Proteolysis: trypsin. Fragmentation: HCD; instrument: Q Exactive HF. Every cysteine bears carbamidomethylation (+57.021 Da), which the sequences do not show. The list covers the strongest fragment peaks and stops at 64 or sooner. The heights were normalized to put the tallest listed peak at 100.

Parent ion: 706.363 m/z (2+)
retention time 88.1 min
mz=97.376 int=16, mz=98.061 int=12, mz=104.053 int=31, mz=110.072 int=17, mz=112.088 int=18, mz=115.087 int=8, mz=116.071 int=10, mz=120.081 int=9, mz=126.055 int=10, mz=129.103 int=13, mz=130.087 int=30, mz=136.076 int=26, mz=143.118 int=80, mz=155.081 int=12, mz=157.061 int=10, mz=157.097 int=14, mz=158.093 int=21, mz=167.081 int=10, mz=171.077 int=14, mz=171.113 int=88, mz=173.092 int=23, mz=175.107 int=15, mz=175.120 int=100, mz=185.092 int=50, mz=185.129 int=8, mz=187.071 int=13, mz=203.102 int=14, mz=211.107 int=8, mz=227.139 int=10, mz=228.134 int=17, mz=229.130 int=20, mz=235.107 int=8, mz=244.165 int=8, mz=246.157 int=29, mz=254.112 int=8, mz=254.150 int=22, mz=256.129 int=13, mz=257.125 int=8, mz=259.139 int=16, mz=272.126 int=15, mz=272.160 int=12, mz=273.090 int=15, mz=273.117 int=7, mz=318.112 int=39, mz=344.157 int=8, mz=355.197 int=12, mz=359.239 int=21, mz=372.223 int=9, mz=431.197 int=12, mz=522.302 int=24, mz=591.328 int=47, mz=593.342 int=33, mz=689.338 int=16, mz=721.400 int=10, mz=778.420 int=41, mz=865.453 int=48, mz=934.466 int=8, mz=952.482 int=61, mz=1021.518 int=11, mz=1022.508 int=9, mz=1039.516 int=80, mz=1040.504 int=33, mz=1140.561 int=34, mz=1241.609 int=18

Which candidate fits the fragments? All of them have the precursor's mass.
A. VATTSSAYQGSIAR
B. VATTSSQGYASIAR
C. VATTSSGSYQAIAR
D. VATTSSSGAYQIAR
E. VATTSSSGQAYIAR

The answer is E, VATTSSSGQAYIAR. Looking at matched b and y ions, we get 10 for A, 10 for B, 11 for C, 12 for D and 14 for E.

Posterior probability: 0.99
Assignments: 175.120 = y1; 171.113 = b2; 1039.516 = y10; 143.118 = a2; 952.482 = y9; 185.092 = internal-TT-H2O; 865.453 = y8; 778.420 = y7; 1140.561 = y11; 593.342 = y5; 246.157 = y2; 136.076 = Y immonium; 522.302 = y4; 173.092 = internal-AT; 254.150 = b3-H2O; 158.093 = y1-NH3; 359.239 = y3; 229.130 = y2-NH3; 112.088 = R-NH3 immonium; 1241.609 = y12; 175.107 = internal-TT-CO; 203.102 = internal-TT; 272.160 = b3; 155.081 = internal-AT-H2O; 355.197 = b4-H2O; 721.400 = y6; 257.125 = internal-GQA; 244.165 = a3; 344.157 = internal-SGQA; 185.129 = internal-IA; 235.107 = internal-AY; 934.466 = y9-H2O; 273.117 = internal-SGQ